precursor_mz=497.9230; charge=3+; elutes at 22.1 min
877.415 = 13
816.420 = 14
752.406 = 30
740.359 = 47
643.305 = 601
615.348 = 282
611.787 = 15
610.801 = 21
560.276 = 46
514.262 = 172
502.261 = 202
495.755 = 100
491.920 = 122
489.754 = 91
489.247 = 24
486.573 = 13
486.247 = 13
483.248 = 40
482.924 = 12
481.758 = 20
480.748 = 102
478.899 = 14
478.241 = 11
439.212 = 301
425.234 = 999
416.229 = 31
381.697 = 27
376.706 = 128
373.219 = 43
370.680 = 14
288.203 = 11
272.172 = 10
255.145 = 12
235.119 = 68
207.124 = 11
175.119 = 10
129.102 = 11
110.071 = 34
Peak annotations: 175.119 = y1, 272.172 = y2, 373.219 = y3, 502.261 = y4, 615.348 = y5, 752.406 = y6, 376.706 = y6^2, 425.234 = y7^2, 489.754 = y8^2, 611.787 = y10^2, 514.262 = b4, 643.305 = b5, 740.359 = b6, 370.680 = b6^2, 877.415 = b7, 439.212 = b7^2, 495.755 = b8^2, 560.276 = b9^2, 610.801 = b10^2, 255.145 = y2-17, 416.229 = y7-18^2, 480.748 = y8-18^2, 491.920 = precursor-18^3, 207.124 = PH-28 internal, 235.119 = PH internal, 110.071 = imm. H
Sequence: LREDEPHLETPR (confidence 0.99)
Elemental formula: C63H102N20O22
Calculated mass: 1490.7478 Da
Matched intensity: 94%
Observed mass: 1490.747 Da
Residues whose order the peaks leave open: L1-R2, E3-D4

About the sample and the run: Sample conditions: run type: standard. Note that fragmentation was by HCD. Origin: chemical peptide synthesis.